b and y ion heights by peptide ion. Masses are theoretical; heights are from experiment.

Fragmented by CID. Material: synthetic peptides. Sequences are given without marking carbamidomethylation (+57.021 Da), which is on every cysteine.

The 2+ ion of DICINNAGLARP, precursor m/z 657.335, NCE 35
229.118 1 b2
272.172 8 y2
343.209 5 y3
389.149 6 b3
456.293 2 y4
502.233 4 b4
513.314 8 y5
543.280 21 y10++
584.352 4 y6
599.822 100 y11++
616.276 2 b5
698.394 3 y7
730.319 2 b6
801.356 5 b7
812.437 10 y8
858.377 2 b8
925.521 5 y9
971.461 5 b9
1042.499 10 b10
1085.552 3 y10
1198.636 10 y11

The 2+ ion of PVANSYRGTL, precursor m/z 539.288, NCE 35
197.128 24 b2
233.150 20 y2
268.166 14 b3
348.687 2 y6++
382.208 13 b4
394.706 10 b7++
405.709 6 y7++
423.217 7 b8++
441.227 2 y8++
446.272 8 y4
469.241 10 b5
473.741 29 b9++
490.762 4 y9++
609.336 18 y5
632.304 2 b6
696.367 20 y6
788.405 3 b7
810.410 30 y7
845.426 7 b8
881.448 100 y8
946.474 6 b9
980.516 7 y9

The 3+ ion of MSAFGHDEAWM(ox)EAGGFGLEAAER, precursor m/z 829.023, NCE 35
304.162 6 y2
375.199 13 y3
446.236 24 y4
473.690 2 b9++
475.241 1 y9++
494.207 2 b5
503.751 3 y10++
539.270 5 y11++
566.729 2 b10++
575.278 37 y5
603.791 5 y12++
631.266 8 b6
640.247 19 b11++
677.309 18 y13++
688.362 24 y6
704.768 19 b12++
740.287 80 b13++
745.384 100 y7
746.293 34 b7
768.798 23 b14++
770.348 15 y14++
797.308 49 b15++
805.867 8 y15++
870.843 86 b16++
875.335 5 b8
892.452 28 y8
899.353 26 b17++
927.902 4 y17++
946.372 16 b9
949.474 39 y9
955.895 44 b18++
996.431 3 y18++
1006.495 92 y10
1020.417 44 b19++
1024.942 2 y19++
1055.935 37 b20++
1077.532 19 y11
1091.454 33 b21++
1098.476 2 y20++
1132.452 17 b10
1133.995 5 y21++
1155.975 23 b22++
1177.511 1 y22++
1206.575 13 y12
1279.487 5 b11
1353.610 2 y13
1408.530 4 b12
1479.567 4 b13
1536.588 1 b14
1593.610 2 b15

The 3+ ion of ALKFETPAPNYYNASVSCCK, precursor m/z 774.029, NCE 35
277.607 1 y4++
307.143 3 y2
429.740 2 b8++
460.292 2 b4
463.197 3 y8++
467.174 12 y3
544.729 5 y9++
554.206 51 y4
589.334 13 b5
616.819 16 b11++
626.260 7 y10++
653.275 28 y5
683.282 2 y11++
690.382 31 b6
698.351 16 b12++
731.808 100 y12++
740.307 44 y6
755.372 36 b13++
767.327 1 y13++
787.435 2 b7
790.891 17 b14++
811.344 24 y7
815.853 54 y14++
834.407 14 b15++
858.472 46 b8
866.377 33 y15++
883.941 24 b16++
925.387 30 y8
927.457 21 b17++
930.898 2 y16++
1004.432 8 y17++
1007.472 3 b18++
1068.480 8 y18++
1069.568 6 b10
1087.488 5 b19++
1088.450 19 y9
1232.631 4 b11
1251.513 4 y10
1365.556 2 y11
1395.694 2 b12

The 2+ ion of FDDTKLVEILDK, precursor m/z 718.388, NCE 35
262.140 15 y2
263.103 7 b2
360.682 1 b6++
375.224 20 y3
378.130 13 b3
410.216 1 b7++
415.255 3 y7++
479.177 23 b4
488.308 43 y4
529.826 44 y9++
531.279 4 b9++
587.340 100 y10++
607.272 11 b5
617.350 39 y5
644.853 28 y11++
645.335 26 b11++
819.425 20 b7
829.503 85 y7
948.467 23 b8
957.598 25 y8
1058.646 21 y9
1061.551 21 b9
1173.672 9 y10
1174.635 19 b10
1288.699 1 y11
1289.662 20 b11

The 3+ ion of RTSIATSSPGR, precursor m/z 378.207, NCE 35
165.100 15 y3++
252.132 5 y5++
265.158 20 b5++
302.656 25 y6++
315.682 25 b6++
329.193 100 y3
345.188 10 b3
359.198 10 b7++
402.714 35 b8++
416.225 50 y4
458.272 30 b4
503.257 20 y5
529.309 30 b5
604.305 5 y6
630.357 5 b6

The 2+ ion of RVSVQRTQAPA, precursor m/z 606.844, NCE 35
187.108 28 y2
256.177 6 b2
258.145 17 y3
285.672 3 b5++
343.209 6 b3
363.722 28 b6++
386.203 3 y4
414.246 28 b7++
442.277 25 b4
478.275 50 b8++
479.259 3 y9++
487.251 6 y5
513.794 100 b9++
528.793 28 y10++
562.320 89 b10++
570.336 47 b5
643.352 11 y6
726.437 8 b6
771.411 14 y7
870.479 17 y8
957.511 58 y9
1026.580 11 b9
1056.580 50 y10

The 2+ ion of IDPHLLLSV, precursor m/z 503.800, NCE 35
205.118 32 y2
229.118 25 b2
318.202 16 y3
389.745 14 y7++
401.745 4 b7++
431.286 56 y4
445.261 100 b8++
447.258 9 y8++
463.230 9 b4
544.370 4 y5
576.314 9 b5
689.398 34 b6
778.482 64 y7
802.482 58 b7
889.514 21 b8
893.509 2 y8

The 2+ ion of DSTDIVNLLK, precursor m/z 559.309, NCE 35
203.066 8 b2
260.197 14 y2
304.114 3 b3
373.281 11 y3
419.141 19 b4
458.279 39 y8++
487.324 58 y4
501.795 6 y9++
532.225 69 b5
586.392 100 y5
631.293 28 b6
699.476 25 y6
745.336 3 b7
814.503 39 y7
858.420 14 b8
915.551 39 y8
971.504 25 b9

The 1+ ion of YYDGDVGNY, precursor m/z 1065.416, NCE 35
327.134 6 b2
353.146 8 y3
442.161 15 b3
452.214 15 y4
499.182 6 b4
567.241 4 y5
614.209 46 b5
624.262 13 y6
713.278 100 b6
739.289 27 y7
770.299 43 b7
884.342 90 b8
902.353 11 y8

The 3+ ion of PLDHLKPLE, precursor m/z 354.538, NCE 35
148.060 29 y1
211.144 9 b2
232.119 18 b4++
261.145 2 y2
288.661 5 b5++
300.192 9 y5++
326.171 12 b3
358.197 3 y3
368.721 10 y6++
401.235 3 b7++
426.235 12 y7++
457.777 100 b8++
463.230 15 b4
482.777 33 y8++
486.292 13 y4
576.314 7 b5
599.376 9 y5
704.409 6 b6

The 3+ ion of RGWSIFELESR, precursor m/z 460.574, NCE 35
175.119 1 y1
252.642 6 y4++
262.151 9 y2
300.666 5 b5++
317.164 4 y5++
374.200 18 b6++
391.194 100 y3
438.722 21 b7++
447.240 1 y7++
487.241 8 b4
495.264 30 b8++
504.278 26 y4
559.785 10 b9++
600.325 53 b5
603.301 4 b10++
633.320 20 y5
747.394 7 b6
780.389 18 y6
876.436 10 b7

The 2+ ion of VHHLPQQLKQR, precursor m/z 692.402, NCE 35
237.135 11 b2
303.178 3 y2
356.698 10 b6++
374.194 18 b3
431.272 2 y3
449.267 2 y7++
487.278 17 b4
505.809 2 y8++
544.357 3 y4
574.338 77 y9++
642.868 14 y10++
672.415 2 y5
800.474 1 y6
897.526 100 y7
953.532 2 b8
1010.611 25 y8
1081.626 2 b9
1147.669 20 y9

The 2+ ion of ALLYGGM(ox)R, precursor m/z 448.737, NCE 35
185.128 39 b2
298.213 47 b3
356.676 71 y6++
379.176 9 y3
413.218 5 y7++
436.197 60 y4
461.276 15 b4
518.297 6 b5
599.261 100 y5
712.345 77 y6
722.354 2 b7